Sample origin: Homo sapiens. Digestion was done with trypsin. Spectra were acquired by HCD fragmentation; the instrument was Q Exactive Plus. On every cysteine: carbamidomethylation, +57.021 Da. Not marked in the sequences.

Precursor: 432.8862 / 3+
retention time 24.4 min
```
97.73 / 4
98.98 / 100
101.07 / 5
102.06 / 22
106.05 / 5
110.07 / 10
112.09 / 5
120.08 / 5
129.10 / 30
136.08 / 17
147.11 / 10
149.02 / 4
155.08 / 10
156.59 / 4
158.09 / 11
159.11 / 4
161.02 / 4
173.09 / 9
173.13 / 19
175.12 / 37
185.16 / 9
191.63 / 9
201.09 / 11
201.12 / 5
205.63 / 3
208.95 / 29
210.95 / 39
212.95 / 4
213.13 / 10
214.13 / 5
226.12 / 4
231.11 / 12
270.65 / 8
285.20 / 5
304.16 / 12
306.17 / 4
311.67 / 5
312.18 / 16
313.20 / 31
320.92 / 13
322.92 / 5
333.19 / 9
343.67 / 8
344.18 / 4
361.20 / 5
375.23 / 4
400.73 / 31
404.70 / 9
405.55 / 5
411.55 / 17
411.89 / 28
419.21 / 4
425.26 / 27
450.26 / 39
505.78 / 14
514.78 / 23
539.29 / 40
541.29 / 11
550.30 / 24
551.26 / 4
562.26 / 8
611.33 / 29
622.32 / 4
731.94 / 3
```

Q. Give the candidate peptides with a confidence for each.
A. GRVPEM[Oxidation]ADLHR (confidence 0.99)

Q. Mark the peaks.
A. imm. E at 102.06, imm. H at 110.07, imm. R-NH3 at 112.09, y2²⁺ at 156.59, y1-NH3 at 158.09, y1 at 175.12, b4²⁺ at 205.63, y3²⁺ at 213.13, b2 at 214.13, y4²⁺ at 270.65, a3 at 285.20, y5²⁺ at 306.17, y2 at 312.18, b3 at 313.20, b6²⁺ at 343.67, prec-CH4SO³⁺ at 411.55, y3 at 425.26, b5 at 539.29, y5 at 611.33

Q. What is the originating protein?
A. Superkiller complex protein 2 (SKIC2, Q15477), residues 721 to 731.

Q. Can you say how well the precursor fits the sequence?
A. The m/z calculates to 432.8874, so the error is -2.8 ppm.